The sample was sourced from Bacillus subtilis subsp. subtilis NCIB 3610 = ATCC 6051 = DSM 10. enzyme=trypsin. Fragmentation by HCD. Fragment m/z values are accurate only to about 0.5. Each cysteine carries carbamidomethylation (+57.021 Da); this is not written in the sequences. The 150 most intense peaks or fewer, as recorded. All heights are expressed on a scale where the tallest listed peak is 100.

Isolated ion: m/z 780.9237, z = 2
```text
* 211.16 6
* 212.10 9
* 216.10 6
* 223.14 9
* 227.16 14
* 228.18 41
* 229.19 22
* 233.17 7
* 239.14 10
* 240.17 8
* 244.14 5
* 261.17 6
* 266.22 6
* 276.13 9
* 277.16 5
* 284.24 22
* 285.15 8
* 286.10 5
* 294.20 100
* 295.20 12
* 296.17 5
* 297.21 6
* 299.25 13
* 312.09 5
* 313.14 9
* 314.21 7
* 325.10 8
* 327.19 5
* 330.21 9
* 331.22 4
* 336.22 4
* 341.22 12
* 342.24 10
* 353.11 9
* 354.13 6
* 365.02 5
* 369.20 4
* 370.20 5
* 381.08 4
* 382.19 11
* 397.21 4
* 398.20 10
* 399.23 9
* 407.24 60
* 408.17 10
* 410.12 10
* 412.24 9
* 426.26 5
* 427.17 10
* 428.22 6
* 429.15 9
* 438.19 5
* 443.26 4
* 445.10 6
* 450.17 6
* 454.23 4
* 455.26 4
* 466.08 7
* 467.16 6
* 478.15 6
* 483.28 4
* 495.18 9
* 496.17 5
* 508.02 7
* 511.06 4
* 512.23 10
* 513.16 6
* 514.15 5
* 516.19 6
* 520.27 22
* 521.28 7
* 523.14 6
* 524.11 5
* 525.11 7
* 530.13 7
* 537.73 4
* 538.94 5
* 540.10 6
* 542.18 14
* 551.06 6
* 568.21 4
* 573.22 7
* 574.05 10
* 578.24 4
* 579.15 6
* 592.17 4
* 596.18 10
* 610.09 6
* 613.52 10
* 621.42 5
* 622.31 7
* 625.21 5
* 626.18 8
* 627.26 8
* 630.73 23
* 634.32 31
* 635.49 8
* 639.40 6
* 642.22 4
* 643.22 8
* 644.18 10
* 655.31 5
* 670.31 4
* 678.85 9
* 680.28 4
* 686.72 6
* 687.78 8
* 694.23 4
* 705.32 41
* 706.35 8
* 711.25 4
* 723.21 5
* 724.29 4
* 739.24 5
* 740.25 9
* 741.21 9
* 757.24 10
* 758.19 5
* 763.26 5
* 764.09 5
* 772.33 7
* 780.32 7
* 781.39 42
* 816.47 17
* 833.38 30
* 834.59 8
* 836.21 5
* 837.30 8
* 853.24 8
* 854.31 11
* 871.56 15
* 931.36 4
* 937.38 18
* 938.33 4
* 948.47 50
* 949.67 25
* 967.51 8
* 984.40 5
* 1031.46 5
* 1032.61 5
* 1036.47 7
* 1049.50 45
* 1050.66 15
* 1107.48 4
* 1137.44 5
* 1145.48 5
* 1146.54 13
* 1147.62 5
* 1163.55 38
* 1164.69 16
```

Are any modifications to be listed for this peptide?
None.

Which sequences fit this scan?
GLINNTDQANIIFK (secure, 99%)

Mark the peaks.
b3-18 at 266.22, y2-18 at 276.13, b3 at 284.24, y2 at 294.20, a4 at 370.20, b4-17 at 381.08, b4 at 398.20, y3 at 407.24, y3+i at 408.17, b5-17 at 495.18, b5 at 512.23, y4 at 520.27, y4+i at 521.28, b6-17 at 596.18, y5 at 634.32, y5+i at 635.49, y6 at 705.32, y6+i at 706.35, b7-17 at 711.25, y7 at 833.38, y8 at 948.47, y9-18 at 1031.46, y9 at 1049.50, y9+i at 1050.66, y10-17 at 1146.54, y10-17+i at 1147.62, y10 at 1163.55, y10+i at 1164.69